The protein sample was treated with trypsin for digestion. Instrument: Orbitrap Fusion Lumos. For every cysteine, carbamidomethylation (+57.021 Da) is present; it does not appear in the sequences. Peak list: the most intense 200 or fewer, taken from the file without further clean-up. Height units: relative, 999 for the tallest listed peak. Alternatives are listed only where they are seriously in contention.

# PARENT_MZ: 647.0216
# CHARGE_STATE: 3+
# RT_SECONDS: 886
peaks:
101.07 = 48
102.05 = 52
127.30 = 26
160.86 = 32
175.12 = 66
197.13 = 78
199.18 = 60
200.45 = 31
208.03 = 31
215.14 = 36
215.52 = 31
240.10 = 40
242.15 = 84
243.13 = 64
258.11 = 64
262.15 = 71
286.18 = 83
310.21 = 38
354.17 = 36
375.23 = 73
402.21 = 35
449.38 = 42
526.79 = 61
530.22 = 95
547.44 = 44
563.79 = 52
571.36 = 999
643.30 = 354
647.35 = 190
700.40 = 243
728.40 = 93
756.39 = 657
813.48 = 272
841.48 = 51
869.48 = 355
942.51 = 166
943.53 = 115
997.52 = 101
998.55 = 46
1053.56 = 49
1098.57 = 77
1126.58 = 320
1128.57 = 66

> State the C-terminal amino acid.
Arginine (R)

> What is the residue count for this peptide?
It has 16 residues.

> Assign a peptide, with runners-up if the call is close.
DREEILLQELEPVISR
P(correct): 0.99

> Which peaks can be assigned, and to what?
175.12  y1 +R
262.15  y2 +S
375.23  y3 +I
571.36  y5 +PV
286.18  y5^2
700.40  y6 +E
813.48  y7 +L
942.51  y8 +E
530.22  b4
643.30  b5 +I
756.39  b6 +L
869.48  b7 +L
997.52  b8 +Q
1126.58  b9 +E
563.79  b9^2
1053.56  y9-17
526.79  y9-18^2
728.40  a6
841.48  a7
1098.57  a9
197.13  int. PV
215.14  int. EI-28
240.10  int. QE-18
242.15  int. LQ
243.13  int. EI
258.11  int. QE
310.21  int. PVI
101.07  imm Q
102.05  imm E